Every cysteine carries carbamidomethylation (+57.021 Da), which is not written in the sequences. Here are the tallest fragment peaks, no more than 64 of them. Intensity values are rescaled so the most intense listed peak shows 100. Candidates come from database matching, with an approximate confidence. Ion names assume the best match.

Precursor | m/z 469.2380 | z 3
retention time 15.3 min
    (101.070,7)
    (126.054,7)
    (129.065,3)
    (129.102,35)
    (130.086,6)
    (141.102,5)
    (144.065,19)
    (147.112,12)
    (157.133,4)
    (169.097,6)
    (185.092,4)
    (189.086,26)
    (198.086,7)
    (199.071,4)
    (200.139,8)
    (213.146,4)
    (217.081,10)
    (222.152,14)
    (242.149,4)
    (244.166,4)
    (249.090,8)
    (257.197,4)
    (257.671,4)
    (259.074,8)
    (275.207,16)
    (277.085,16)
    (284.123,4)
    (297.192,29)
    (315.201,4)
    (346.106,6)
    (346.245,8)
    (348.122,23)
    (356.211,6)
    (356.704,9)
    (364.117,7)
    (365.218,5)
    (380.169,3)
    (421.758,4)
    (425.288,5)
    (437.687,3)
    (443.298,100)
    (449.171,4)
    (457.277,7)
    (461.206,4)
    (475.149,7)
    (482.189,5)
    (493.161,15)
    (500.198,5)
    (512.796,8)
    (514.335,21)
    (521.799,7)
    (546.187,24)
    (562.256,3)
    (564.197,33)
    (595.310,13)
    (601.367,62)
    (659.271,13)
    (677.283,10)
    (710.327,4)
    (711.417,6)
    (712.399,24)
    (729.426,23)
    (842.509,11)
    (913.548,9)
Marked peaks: 147.112 y1 +K; 275.207 y2 +K; 346.245 y3 +A; 443.298 y4 +P; 222.152 y4++; 514.335 y5 +A; 257.671 y5++; 601.367 y6 +S; 729.426 y7 +Q; 365.218 y7++; 842.509 y8 +L; 421.758 y8++; 913.548 y9 +A; 457.277 y9++; 521.799 y10++ +E; 595.310 y11++ +M[+15.9949]; 217.081 b2 +DT; 364.117 b3 +M[+15.9949]; 493.161 b4 +E; 564.197 b5 +A; 677.283 b6 +L; 129.102 y1-H2O; 130.086 y1-NH3; 257.197 y2-H2O; 425.288 y4-H2O; 711.417 y7-H2O; 712.399 y7-NH3; 356.211 y7-H2O++; 356.704 y7-NH3++; 512.796 y10-H2O++; 199.071 b2-H2O; 346.106 b3-H2O; 475.149 b4-H2O; 500.198 b5-CH4SO; 546.187 b5-H2O; 659.271 b6-H2O; 189.086 a2; 141.102 int AP-CO; 169.097 int AP; 200.139 int AK; 242.149 int LQ; 249.090 int TM[+15.9949]; 259.074 int M[+15.9949]E-H2O; 277.085 int M[+15.9949]E; 297.192 int PAK; 348.122 int M[+15.9949]EA; 449.171 int TM[+15.9949]EA; 461.206 int M[+15.9949]EAL; 101.070 Imm-Q
ID: DTM[+15.9949]EALQSAPAKK
Match confidence: 0.99
Modified residues: oxidation on M3
Chemical formula: C58H100N16O22S
Calculated monoisotopic mass: 1404.6919 Da
Share of listed intensity explained: 90%
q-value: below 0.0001
Protein: Protein TIC 100 (KIW84_057159, A0A9D4X3G5)
Stretches of unproven order: D1-T2

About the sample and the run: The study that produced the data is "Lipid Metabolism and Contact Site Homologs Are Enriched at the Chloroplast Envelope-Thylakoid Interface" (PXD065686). The sample is from Lathyrus oleraceus. Sample conditions: material: chloroplast membrane fraction; extract: sucrose gradient membrane fraction, in-gel tryptic digest. Proteolysis: trypsin. Instrument = Orbitrap Eclipse.